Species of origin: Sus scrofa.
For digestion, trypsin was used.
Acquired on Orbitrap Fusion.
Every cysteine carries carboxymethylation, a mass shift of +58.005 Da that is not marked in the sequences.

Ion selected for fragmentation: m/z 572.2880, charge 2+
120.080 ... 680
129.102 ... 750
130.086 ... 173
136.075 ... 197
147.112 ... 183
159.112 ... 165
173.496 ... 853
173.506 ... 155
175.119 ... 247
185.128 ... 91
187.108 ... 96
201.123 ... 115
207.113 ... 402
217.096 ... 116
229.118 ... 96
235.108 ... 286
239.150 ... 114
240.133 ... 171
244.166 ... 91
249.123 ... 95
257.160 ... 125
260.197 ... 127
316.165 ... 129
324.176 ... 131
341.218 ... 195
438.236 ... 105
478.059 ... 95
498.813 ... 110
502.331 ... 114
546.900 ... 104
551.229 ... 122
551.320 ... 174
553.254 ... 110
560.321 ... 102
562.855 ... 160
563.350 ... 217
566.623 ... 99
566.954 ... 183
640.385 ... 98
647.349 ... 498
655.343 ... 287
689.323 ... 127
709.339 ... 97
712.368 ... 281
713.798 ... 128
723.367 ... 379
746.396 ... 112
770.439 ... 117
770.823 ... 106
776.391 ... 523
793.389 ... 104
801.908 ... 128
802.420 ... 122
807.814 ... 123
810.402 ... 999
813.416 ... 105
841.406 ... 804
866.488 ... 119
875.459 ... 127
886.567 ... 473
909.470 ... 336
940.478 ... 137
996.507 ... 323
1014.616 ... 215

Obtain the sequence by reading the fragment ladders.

The 2+ precursor at m/z 572.2880 corresponds to a neutral mass of 1142.561 Da.

Start at 19.018 (water plus a proton) and follow the y series from the C-terminus:
y1 147.112: +128.094 = K
y2 260.197: +113.085 = L/I
y4 551.320: +291.123 = maybe Q + Y; order not shown
y6 723.367: +172.047 = maybe D + G; order not shown
y7 810.402: +87.035 = S
y8 909.470: +99.068 = V
y9 996.507: +87.037 = S
Subtracting the last y ion from MH+: 147.06 = F

That gives FSVS[172.047 Da][291.123 Da]LK; these steps do not settle the rest. Mass does not tell L from I, so L stands for either.

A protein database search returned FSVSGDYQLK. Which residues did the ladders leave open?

The gap of 172.047 is GD, calculated 172.048.
The gap of 291.123 is YQ, calculated 291.122.
Peptide mass: 1142.561 Da (calculated).

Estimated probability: 99%
Annotated peaks:
120.080,F immonium
129.102,y1-H2O
130.086,y1-NH3
136.075,Y immonium
147.112,y1
207.113,a2
217.096,b2-H2O
235.108,b2
260.197,y2
316.165,b3-H2O
551.320,y4
723.367,y6
810.402,y7
909.470,y8
996.507,y9